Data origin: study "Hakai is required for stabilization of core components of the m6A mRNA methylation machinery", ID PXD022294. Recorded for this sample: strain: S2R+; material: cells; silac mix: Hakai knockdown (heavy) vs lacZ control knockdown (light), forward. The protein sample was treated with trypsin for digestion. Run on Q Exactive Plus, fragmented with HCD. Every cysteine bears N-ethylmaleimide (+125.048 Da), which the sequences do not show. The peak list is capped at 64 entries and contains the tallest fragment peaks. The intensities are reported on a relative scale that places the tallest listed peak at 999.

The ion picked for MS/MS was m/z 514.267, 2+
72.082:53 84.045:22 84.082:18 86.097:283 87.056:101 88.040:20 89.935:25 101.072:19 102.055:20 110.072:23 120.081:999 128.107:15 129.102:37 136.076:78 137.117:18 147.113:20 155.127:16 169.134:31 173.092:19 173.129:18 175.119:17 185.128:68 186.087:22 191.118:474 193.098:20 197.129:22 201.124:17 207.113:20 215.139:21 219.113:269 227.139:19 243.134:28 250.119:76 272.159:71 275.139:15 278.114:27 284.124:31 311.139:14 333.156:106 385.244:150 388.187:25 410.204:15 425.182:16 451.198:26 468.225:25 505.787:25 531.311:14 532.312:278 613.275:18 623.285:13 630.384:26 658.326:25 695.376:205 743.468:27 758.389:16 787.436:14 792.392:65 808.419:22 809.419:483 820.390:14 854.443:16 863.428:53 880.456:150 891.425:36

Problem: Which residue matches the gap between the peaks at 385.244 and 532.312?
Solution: Subtraction gives 147.068, which matches the residue mass of phenylalanine (F) (147.068).

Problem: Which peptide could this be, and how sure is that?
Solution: FANYFLSR(+10.01)
Posterior probability: 99%

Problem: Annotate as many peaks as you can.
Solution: imm L/I (86.097), imm N (87.056), imm F (120.081), imm Y (136.076), internal-LS-CO (173.129), y1 (185.128), internal-AN (186.087), a2 (191.118), internal-LS (201.124), b2 (219.113), internal-NY-CO (250.119), y2 (272.159), internal-NY (278.114), internal-YF (311.139), b3 (333.156), y3 (385.244), internal-NYF (425.182), y4 (532.312), y5 (695.376), y6-NH3 (792.392), y6 (809.419), y7-NH3 (863.428), y7 (880.456)